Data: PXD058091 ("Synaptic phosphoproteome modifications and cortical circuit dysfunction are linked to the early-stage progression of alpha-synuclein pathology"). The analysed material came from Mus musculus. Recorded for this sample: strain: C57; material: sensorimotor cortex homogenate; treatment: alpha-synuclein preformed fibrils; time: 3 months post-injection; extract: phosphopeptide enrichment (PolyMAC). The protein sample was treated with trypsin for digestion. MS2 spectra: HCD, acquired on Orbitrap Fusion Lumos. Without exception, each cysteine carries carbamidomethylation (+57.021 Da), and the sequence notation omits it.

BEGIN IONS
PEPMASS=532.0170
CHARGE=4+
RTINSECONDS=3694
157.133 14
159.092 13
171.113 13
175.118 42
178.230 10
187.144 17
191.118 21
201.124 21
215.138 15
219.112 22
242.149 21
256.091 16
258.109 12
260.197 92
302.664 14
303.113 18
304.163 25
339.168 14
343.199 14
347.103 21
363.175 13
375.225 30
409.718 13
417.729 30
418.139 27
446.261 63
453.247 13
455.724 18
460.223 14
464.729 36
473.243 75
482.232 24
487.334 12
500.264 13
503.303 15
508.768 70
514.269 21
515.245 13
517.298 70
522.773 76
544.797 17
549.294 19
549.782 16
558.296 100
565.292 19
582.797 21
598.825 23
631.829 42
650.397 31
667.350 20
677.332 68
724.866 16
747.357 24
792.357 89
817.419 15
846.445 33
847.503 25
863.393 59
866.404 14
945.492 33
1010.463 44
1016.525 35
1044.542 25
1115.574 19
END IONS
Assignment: DKHPPELQVAFADCAADIK, 0.99
Modifications: only the fixed ones; Elemental formula: C93H145N25O30S; Monoisotopic mass: 2124.0310 Da; Explained intensity: 62%; Backbone bonds with an ion: 11 of 18; From protein: Small ribosomal subunit protein mS39 (Ptcd3, Q14C51); Location: 538-556; Neutral mass: 2124.039 Da; Residues whose order the peaks leave open: D1-L7, I18-K19
Peak identities:
* 171.113 = int VA
* 191.118 = int AF-CO
* 219.112 = int AF
* 242.149 = int LQ
* 258.109 = int AAD
* 260.197 = y2
* 303.113 = int CAA
* 339.168 = y6^2+
* 347.103 = int ADC
* 363.175 = b3-H2O
* 375.225 = y3
* 418.139 = int ADCA
* 446.261 = y4
* 464.729 = b8-NH3^2+
* 473.243 = b8^2+
* 514.269 = b9-NH3^2+
* 517.298 = y5
* 522.773 = b9^2+
* 549.294 = b10-H2O^2+
* 549.782 = b10-NH3^2+
* 558.296 = b10^2+
* 631.829 = b11^2+
* 667.350 = b12^2+
* 677.332 = y6
* 724.866 = b13^2+
* 792.357 = y7
* 817.419 = b7
* 863.393 = y8
* 1010.463 = y9
* 1044.542 = b9
* 1115.574 = b10